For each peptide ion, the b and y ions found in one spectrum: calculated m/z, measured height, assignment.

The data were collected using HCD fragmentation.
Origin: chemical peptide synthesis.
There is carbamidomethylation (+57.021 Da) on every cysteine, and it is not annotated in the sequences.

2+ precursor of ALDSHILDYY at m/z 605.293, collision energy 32
182.081,82 [y(1)]
185.128,9 [b(2)]
345.145,21 [y(2)]
433.224,2 [b(8)++]
524.246,38 [b(5)]
637.330,47 [b(6)]
750.414,17 [b(7)]
823.398,2 [y(6)]
865.441,100 [b(8)]
1025.457,6 [y(8)]
1028.505,23 [b(9)]

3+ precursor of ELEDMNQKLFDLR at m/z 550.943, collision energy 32
175.119,9 [y(1)]
243.134,5 [b(2)]
275.653,1 [y(4)++]
288.203,100 [y(2)]
332.195,1 [y(5)++]
396.242,3 [y(6)++]
403.230,11 [y(3)]
460.272,2 [y(7)++]
517.293,11 [y(8)++]
550.298,26 [y(4)]
582.813,16 [y(9)++]
640.327,24 [y(10)++]
663.382,27 [y(5)]
704.848,23 [y(11)++]
761.390,2 [y(12)++]
791.477,13 [y(6)]
919.536,5 [y(7)]
1033.579,3 [y(8)]
1164.619,1 [y(9)]

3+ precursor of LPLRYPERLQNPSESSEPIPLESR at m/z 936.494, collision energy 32
175.119,21 [y(1)]
211.144,17 [b(2)]
262.151,100 [y(2)]
301.169,4 [y(5)++]
391.194,3 [y(3)]
406.237,2 [y(7)++]
480.329,17 [b(4)]
504.278,2 [y(4)]
513.298,14 [b(8)++]
569.840,5 [b(9)++]
601.330,38 [y(5)]
633.870,9 [b(10)++]
643.393,7 [b(5)]
690.891,26 [b(11)++]
714.354,4 [y(13)++]
782.933,4 [b(13)++]
811.467,81 [y(7)]
847.455,31 [b(14)++]
869.488,12 [b(7)]
890.971,6 [b(15)++]
934.487,8 [b(16)++]
940.510,11 [y(8)]
969.998,22 [y(17)++]
999.008,62 [b(17)++]
1027.542,12 [y(9)]
1047.534,7 [b(18)++]
1083.045,25 [y(19)++]
1104.076,46 [b(19)++]
1114.574,25 [y(10)]
1164.577,26 [y(20)++]
1209.145,8 [b(21)++]
1243.616,9 [y(11)]
1273.666,54 [b(22)++]
1317.182,8 [b(23)++]
1330.649,7 [y(12)]
1427.701,22 [y(13)]
1541.744,4 [y(14)]